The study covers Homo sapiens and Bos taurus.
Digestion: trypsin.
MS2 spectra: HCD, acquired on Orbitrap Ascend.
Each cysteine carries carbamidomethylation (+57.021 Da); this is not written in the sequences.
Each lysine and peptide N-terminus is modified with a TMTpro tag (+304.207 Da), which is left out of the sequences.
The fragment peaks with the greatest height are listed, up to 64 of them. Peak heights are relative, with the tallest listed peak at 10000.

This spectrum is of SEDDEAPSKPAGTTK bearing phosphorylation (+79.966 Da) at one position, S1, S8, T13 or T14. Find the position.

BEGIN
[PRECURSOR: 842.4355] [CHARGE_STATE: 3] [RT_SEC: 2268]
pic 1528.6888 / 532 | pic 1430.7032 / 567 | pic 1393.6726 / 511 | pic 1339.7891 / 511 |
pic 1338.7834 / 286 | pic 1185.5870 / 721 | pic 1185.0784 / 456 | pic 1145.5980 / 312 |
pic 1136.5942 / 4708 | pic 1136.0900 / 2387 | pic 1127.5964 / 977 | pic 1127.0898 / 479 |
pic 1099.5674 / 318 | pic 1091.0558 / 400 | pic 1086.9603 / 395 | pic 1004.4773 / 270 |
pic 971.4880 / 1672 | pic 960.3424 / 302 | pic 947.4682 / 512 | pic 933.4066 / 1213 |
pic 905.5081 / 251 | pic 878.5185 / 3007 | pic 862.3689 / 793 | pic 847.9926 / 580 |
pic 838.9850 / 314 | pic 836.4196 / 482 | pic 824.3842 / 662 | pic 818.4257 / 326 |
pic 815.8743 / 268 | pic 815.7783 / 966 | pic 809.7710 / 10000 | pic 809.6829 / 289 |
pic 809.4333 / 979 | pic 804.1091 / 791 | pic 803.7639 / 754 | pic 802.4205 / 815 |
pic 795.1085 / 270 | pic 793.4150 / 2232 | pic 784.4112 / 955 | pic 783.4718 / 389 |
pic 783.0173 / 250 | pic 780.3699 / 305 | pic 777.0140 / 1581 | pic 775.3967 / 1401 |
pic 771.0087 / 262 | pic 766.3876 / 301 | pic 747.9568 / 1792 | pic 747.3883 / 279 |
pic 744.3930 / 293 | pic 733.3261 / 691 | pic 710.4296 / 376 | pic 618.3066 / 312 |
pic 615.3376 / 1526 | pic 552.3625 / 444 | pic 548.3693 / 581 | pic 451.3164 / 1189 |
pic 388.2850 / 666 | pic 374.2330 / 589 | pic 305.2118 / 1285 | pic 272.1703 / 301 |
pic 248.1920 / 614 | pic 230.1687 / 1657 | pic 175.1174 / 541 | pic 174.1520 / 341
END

Modified at S1: S(+79.97)EDDEAPSKPAGTTK. Supporting ion data: y9++ at 747.9568, y10++ at 783.4718 and y11++ at 847.9926. Fit: S1, not S8. What is seen for y9++ at 747.9568, b9++ at 824.3842 and y6+ at 878.5185 fits S1 and does not fit T13. Take y9++ at 747.9568, b9++ at 824.3842 and y6+ at 878.5185: this evidence fits S1 and not T14.

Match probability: 0.99
Peaks accounted for: 451.3164 is y1+, 552.3625 is y2+, 710.4296 is y4+, 878.5185 is y6+, 747.9568 is y9++, 783.4718 is y10++, 847.9926 is y11++, 905.5081 is y12++, 960.3424 is b5+, 824.3842 is b9++, 838.9850 is y11-H2O++, 733.3261 is b4-H3PO4+, 862.3689 is b5-H3PO4+, 933.4066 is b6-H3PO4+, 775.3967 is b9-H3PO4++, 815.8743 is b9-NH3++, 809.7710 is precursor-H3PO4+++, 836.4196 is precursor-H2O+++, 305.2118 is cleaved tag